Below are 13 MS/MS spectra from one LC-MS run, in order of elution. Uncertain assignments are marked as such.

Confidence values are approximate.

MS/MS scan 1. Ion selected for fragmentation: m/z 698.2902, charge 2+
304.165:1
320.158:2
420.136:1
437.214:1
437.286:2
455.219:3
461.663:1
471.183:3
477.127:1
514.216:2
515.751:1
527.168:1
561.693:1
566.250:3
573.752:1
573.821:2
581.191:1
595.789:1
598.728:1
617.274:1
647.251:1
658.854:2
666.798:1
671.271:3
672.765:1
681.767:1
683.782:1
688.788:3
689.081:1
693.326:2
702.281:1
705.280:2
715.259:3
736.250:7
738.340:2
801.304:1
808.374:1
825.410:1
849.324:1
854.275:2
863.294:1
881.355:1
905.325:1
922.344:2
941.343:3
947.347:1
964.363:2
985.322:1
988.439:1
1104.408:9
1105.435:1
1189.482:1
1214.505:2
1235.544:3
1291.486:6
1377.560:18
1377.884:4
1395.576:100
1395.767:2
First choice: YKYPEGSDQER with an aluminium ion in place of three protons (+23.958 Da); the site is not settled
P(correct): 0.40
Competing matches: none
Peak annotations: y2 304.17, b3-H2O 437.21, y8++ 471.18, b5 705.28, b7 849.32, y8 941.34, b8-NH3 947.35, b8 964.36, y9 1104.41, y10-H2O 1214.51, p 1395.58

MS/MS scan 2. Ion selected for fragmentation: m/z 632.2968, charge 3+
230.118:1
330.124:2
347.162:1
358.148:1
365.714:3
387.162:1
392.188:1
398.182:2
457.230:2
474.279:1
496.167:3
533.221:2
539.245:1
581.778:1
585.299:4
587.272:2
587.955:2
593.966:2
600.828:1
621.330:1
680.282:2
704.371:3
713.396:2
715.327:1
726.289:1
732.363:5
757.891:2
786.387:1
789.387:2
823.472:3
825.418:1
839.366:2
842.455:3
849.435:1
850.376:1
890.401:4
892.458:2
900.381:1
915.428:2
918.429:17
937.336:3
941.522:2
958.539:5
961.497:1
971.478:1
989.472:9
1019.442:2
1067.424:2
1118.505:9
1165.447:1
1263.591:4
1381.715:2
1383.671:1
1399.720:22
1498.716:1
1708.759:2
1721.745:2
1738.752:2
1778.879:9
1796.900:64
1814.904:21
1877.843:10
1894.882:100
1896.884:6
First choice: RGS(+79.97)DPASGEVEASQLRR
P(correct): 0.80
Competing matches: none
Peak annotations: y6++ 365.71, y6-NH3 713.40, b14++ 726.29, b9-H3PO4 839.37, b9 937.34, y8 958.54, b11 1165.45, y13-H2O 1381.72, y13 1399.72, y16-NH3 1721.75, y16 1738.75

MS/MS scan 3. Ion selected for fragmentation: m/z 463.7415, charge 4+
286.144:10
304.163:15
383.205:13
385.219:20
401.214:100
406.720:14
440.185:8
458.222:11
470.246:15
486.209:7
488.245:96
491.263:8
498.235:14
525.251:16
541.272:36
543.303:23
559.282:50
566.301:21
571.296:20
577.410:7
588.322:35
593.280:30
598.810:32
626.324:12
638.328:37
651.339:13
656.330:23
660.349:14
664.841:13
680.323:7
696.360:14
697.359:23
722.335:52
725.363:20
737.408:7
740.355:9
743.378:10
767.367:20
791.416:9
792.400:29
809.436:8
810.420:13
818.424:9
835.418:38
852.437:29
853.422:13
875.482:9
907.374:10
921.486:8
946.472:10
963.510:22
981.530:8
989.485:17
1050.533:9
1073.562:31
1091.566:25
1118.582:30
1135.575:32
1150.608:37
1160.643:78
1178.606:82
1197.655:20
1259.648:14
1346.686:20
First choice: IRDW(+31.99)HLKQSPASPER
P(correct): 0.70
Competing matches: none
Peak annotations: y2 304.16, y3-H2O 383.21, b3 385.22, y3 401.21, y4 488.25, b7++ 491.26, y5-H2O 541.27, y5 559.28, b9++ 598.81, y6-H2O 638.33, y6 656.33, b5-H2O 722.34, y7-H2O 725.36, b5 740.36, y7 743.38, b6-H2O 835.42, b6 853.42, b7-H2O 963.51, b7 981.53, b8-H2O 1091.57, b9-H2O 1178.61, b11-H2O 1346.69

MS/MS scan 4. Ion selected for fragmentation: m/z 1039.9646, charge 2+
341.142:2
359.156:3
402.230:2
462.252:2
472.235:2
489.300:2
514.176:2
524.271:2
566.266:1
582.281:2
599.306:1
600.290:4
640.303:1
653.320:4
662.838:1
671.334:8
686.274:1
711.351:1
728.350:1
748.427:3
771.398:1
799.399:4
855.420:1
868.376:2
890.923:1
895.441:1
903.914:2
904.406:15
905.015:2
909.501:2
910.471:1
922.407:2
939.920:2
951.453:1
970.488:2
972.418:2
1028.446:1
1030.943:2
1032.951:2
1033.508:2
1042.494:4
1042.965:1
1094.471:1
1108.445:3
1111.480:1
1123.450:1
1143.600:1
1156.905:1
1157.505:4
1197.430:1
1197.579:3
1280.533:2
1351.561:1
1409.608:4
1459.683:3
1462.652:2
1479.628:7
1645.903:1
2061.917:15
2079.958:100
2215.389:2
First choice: AEASIQAGAGDGEW(+15.99)EESEVK
P(correct): 0.70
Competing matches: none
Peak annotations: b4-H2O 341.14, b4 359.16, y4 462.25, b5 472.24, b6-H2O 582.28, b6 600.29, b7-H2O 653.32, b7 671.33, b8 728.35, a9 771.40, b9 799.40, y17++ 904.41, y7 922.41, y18++ 939.92, b12 1028.45, p-H2O++ 1030.94, b13 1157.51, y11 1280.53, y12 1351.56, y14 1479.63

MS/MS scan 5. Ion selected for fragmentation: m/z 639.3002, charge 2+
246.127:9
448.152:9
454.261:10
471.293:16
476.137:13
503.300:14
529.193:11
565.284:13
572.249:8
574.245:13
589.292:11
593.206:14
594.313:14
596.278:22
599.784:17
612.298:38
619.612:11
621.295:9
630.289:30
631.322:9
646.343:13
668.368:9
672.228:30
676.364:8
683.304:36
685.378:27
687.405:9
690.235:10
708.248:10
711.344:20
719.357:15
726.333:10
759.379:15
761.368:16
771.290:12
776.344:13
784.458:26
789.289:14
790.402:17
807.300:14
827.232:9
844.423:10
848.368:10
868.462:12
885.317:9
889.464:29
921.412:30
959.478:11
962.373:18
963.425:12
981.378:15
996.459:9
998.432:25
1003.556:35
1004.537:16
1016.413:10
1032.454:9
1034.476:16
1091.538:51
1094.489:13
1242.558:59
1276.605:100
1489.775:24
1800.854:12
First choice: GEGPEVDVNLPK with an aluminium ion in place of three protons (+23.958 Da) (unlocalised)
P(correct): 0.40
Competing matches: none
Peak annotations: y4-NH3 454.26, y4 471.29, b5-H2O 476.14, b6 593.21, p-H2O++ 630.29, y6-NH3 668.37, y6 685.38, b7-H2O 690.24, b7 708.25, y7 784.46, b8-H2O 789.29, b8 807.30, b10-H2O 1016.41, y10 1091.54

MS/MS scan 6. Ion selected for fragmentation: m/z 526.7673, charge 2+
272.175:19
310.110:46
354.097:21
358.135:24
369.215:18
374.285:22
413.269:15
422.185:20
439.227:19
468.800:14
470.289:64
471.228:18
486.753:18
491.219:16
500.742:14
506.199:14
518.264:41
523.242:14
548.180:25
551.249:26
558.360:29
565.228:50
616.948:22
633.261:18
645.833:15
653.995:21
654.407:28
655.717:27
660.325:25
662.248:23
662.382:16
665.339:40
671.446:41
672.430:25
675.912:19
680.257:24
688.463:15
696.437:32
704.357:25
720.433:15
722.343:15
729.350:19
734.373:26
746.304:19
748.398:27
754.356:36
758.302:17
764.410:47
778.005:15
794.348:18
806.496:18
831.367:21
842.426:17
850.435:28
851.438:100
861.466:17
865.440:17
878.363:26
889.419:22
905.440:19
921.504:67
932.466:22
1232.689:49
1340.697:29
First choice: NQDLANLIK, carrying an aluminium ion in place of three protons (+23.958 Da) at an undetermined site
P(correct): 0.30
Competing matches: none
Peak annotations: a3 354.10, y4-NH3 470.29, p-NH3++ 518.26, y5 558.36, y6-NH3 654.41, b6-H2O 662.25, y6 671.45, b6 680.26

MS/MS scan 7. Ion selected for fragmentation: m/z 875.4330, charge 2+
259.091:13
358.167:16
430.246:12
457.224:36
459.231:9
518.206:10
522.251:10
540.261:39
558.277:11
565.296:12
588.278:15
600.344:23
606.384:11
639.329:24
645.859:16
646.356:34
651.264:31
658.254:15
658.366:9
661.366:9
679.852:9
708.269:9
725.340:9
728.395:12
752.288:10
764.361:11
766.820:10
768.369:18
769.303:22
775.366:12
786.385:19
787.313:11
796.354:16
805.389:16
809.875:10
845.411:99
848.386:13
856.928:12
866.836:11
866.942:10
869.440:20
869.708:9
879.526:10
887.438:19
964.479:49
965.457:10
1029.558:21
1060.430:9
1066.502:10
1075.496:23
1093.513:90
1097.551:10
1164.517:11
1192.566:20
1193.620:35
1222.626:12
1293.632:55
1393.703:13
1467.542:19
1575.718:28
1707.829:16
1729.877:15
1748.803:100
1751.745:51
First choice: EEVVTVETW(+15.99)QEGSLK
P(correct): 0.60
Competing matches: none
Peak annotations: b2 259.09, b3 358.17, b4 457.22, b5-H2O 540.26, b5 558.28, y10-NH3++ 588.28, b6-H2O 639.33, b7-H2O 768.37, b7 786.39, y7-H2O 845.41, b8-H2O 869.44, b8 887.44, y8 964.48, y9-H2O 1075.50, y9 1093.51, y10 1192.57, y11 1293.63

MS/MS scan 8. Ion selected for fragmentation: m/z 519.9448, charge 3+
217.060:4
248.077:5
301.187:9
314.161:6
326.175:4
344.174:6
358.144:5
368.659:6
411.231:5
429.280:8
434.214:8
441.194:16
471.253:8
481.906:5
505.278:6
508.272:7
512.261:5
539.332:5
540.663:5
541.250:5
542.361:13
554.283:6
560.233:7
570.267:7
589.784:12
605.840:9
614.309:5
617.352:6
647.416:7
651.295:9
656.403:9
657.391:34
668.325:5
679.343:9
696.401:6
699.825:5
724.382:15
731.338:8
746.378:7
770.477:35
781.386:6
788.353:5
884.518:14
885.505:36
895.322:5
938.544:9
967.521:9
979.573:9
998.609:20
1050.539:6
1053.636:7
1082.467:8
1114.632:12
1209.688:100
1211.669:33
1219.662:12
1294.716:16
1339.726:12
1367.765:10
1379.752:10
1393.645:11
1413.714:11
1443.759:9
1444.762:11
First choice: unidentified

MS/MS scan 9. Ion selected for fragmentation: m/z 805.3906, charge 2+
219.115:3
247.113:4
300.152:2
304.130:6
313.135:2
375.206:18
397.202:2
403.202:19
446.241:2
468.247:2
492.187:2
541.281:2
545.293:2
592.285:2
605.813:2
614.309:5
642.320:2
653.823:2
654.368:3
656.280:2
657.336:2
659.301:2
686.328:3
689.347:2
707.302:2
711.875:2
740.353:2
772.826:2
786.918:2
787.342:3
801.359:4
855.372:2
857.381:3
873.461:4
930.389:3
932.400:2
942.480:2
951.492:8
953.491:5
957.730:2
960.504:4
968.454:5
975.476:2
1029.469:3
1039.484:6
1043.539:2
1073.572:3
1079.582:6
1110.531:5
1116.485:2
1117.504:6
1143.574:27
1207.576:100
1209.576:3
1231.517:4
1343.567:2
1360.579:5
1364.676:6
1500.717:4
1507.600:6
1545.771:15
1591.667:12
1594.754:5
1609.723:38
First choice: M(+15.99)VGVPAALDMM(+31.99)LTGR
P(correct): 0.45
Competing matches: M(+15.99)VGVPAALDM(+31.99)MLTGR - 0.40
Localization is not certain.
Protein: Trifunctional enzyme subunit alpha, mitochondrial (HADHA, P40939)
Location: 191-205
Peak annotations for the leading candidate: a2 219.12, b2 247.11, b3 304.13, a4 375.21, b4 403.20, int. PAALD 468.25, y5-NH3 592.29, b7 642.32, y12++ 653.82, y6 740.35, y7 855.37, y8 968.45, y9 1039.48, y10 1110.53, y11 1207.58

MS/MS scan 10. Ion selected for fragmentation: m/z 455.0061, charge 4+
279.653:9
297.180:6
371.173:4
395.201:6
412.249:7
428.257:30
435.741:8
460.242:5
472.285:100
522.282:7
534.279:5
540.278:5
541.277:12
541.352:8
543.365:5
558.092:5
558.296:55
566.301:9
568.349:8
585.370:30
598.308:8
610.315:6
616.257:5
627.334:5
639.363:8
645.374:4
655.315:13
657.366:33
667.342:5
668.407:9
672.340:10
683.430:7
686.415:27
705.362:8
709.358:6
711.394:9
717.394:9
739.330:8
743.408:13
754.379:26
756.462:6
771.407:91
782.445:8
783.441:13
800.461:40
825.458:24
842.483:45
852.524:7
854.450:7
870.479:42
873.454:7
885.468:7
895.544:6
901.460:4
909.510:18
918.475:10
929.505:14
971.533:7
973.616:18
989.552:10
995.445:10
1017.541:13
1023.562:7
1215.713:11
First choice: RKGTDVNVFNTILT(-18.01)TR
P(correct): 0.45
Competing matches: RKGTDVNVFNTILTT(-18.01)R - 0.45
Localization is not certain.
Protein: Annexin A1 (ANXA1, P04083)
Location: 213-228
Peak annotations for the leading candidate: b5++ 279.65, b8++ 435.74, y4 472.29, b5-NH3 541.28, b5 558.30, b10++ 566.30, y5-NH3 568.35, y5 585.37, b6-H2O 639.36, b6 657.37, y6-H2O 668.41, y6 686.42, a7 743.41, b7-NH3 754.38, b7 771.41, y7-H2O 782.45, y7-NH3 783.44, y7 800.46, a8 842.48, b8 870.48, y8-H2O 929.51, a9 989.55, b9 1017.54

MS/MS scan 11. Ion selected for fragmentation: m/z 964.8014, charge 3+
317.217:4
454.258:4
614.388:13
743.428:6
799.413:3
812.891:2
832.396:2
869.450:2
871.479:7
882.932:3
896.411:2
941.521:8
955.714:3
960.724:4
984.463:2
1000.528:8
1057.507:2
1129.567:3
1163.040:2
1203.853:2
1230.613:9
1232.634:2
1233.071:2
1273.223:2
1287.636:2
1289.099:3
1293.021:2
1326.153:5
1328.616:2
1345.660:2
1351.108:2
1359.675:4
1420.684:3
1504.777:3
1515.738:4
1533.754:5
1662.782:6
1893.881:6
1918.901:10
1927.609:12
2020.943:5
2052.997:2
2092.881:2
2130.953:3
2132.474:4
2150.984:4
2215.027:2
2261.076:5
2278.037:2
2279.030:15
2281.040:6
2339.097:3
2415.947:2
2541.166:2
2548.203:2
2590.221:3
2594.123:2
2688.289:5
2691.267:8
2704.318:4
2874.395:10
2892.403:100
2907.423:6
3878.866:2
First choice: LKPN(+0.98)TPFAATSSM(+15.99)GLETEEQEPSIIGK
P(correct): 0.80
Competing matches: none
Peak annotations: y3 317.22, b4 454.26, y6 614.39, y7 743.43, y8 871.48, b9 941.52, y9 1000.53, b11 1129.57, y11 1230.61, b13-H2O 1345.66, y12 1359.68, b14 1420.68, b15-H2O 1515.74, b15 1533.75, b16 1662.78, b21-CH4SO 2215.03, b21 2279.03, p 2892.40

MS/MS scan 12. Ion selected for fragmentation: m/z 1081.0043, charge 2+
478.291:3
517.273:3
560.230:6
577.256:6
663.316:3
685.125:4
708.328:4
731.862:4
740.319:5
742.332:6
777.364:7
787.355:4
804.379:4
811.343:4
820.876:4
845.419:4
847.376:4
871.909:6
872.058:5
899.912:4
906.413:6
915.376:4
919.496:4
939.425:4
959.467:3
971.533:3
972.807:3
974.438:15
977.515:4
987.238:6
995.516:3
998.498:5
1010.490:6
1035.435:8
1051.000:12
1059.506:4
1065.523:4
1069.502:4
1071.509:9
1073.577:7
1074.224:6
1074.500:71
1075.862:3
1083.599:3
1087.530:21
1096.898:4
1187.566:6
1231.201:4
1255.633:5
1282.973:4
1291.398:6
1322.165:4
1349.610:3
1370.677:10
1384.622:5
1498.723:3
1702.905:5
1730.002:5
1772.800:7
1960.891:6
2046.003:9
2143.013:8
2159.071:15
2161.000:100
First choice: QATFEYSFIPAEPM(+15.99)GGRPF
P(correct): 0.50
Competing matches: none
Peak annotations: b5-NH3 560.23, b5 577.26, b6 740.32, y7 777.36, y8 906.41, b8 974.44, a9 1059.51, b9-H2O 1069.50, y10 1074.50, b9 1087.53, y11 1187.57, b12 1384.62, p 2161.00

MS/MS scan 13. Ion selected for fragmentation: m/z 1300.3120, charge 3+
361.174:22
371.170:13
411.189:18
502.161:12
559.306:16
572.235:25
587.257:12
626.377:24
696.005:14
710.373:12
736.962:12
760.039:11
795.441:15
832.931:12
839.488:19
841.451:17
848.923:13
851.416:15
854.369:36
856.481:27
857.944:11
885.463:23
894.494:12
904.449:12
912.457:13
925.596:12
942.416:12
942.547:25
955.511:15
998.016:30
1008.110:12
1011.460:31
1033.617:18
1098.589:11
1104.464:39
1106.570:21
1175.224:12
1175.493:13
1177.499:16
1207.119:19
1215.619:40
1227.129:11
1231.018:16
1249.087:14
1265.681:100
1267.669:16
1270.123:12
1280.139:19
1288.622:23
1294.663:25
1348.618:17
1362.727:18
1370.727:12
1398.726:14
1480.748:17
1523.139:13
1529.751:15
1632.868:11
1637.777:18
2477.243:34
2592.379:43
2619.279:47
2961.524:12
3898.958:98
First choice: ALTQVLSQANTGGVQSTLLLNN(+0.98)EGSLLAYSGYGDTDAR
P(correct): 0.25
Competing matches: ALTQVLSQANTGGVQSTLLLN(+0.98)NEGSLLAYSGYGDTDAR - 0.20
Localization is not certain.
Peak annotations for the leading candidate: b6 626.38, y8 854.37, b9-H2O 894.49, y10 1104.46, y11 1175.49, y24++ 1280.14, p-NH3+++ 1294.66, y30++ 1529.75, p 3898.96

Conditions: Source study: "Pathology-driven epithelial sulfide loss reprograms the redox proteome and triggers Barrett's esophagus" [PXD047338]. Species of origin: Homo sapiens. Conditions of this sample: material: esophageal biopsy. The digesting enzyme was trypsin. Instrument: timsTOF Pro 2.